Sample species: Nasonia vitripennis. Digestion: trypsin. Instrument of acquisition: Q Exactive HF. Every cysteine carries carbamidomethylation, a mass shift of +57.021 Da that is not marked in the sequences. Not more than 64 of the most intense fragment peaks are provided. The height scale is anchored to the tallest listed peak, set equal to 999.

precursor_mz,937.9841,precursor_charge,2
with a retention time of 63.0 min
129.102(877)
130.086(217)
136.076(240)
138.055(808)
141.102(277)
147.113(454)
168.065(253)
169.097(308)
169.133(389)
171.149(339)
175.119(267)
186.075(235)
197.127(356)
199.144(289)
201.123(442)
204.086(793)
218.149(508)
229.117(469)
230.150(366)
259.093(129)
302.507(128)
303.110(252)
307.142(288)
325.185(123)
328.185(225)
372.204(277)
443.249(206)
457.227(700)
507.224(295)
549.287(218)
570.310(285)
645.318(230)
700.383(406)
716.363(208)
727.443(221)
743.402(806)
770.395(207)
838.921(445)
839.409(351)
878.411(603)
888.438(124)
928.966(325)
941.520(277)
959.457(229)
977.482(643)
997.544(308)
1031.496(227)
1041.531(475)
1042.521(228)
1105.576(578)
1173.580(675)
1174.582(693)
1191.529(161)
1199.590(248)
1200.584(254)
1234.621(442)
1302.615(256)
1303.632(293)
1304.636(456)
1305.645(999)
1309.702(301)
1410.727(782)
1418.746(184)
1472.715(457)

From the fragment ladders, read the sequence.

With a charge of 2+, the precursor at m/z 937.9841 amounts to 1873.954 Da as a neutral molecule.

Take water plus a proton (19.018) as the start and read the y series from the C-terminus:
y1 147.113: +128.095 = K
y2 218.149: +71.036 = A
y 549.287: +331.138 = a stretch that the mass alone does not identify
y 878.411: +329.124 = a stretch that the mass alone does not identify
y 977.482: +99.071 = V
y 1105.576: +128.094 = K
y 1234.621: +129.045 = E
y 1305.645: +71.024 = A
y 1418.746: +113.101 = L/I
Spacing between the final y ion and MH+: 456.21 = a stretch that the mass alone does not identify

Starting from a proton (1.007), the b series reads from the N-terminus:
b2 199.144: +198.137 = a mass that would fit V + V
b3 328.185: +129.041 = E
b4 457.227: +129.042 = E
b5 570.310: +113.083 = L/I
b7 770.395: +200.085 = a gap consistent with A + E
b9 997.544: +227.149 = a gap consistent with A + R, or K + V

Reading, N- to C-terminus: <198.137>EELAEKV<329.124><331.138>AK (unresolved stretches are given as masses). I and L are not distinguished.

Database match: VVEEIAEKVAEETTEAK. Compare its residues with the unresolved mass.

Gap 198.137 -> VV (198.137)
Gap 329.124 -> AEE (329.122)
Gap 331.138 -> TTE (331.138)
The peptide's calculated mass is 1873.952 Da.

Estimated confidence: 99%
Annotation: 129.102 (y1-H2O); 130.086 (y1-NH3); 147.113 (y1); 171.149 (a2); 199.144 (b2); 201.123 (y2-NH3); 218.149 (y2); 328.185 (b3); 457.227 (b4); 549.287 (y5); 570.310 (b5); 770.395 (b7); 838.921 (y15^2); 878.411 (y8); 888.438 (y16^2); 928.966 (precursor-H2O^2); 959.457 (y9-H2O); 977.482 (y9); 997.544 (b9); 1105.576 (y10); 1234.621 (y11); 1305.645 (y12); 1410.727 (b13-NH3); 1418.746 (y13)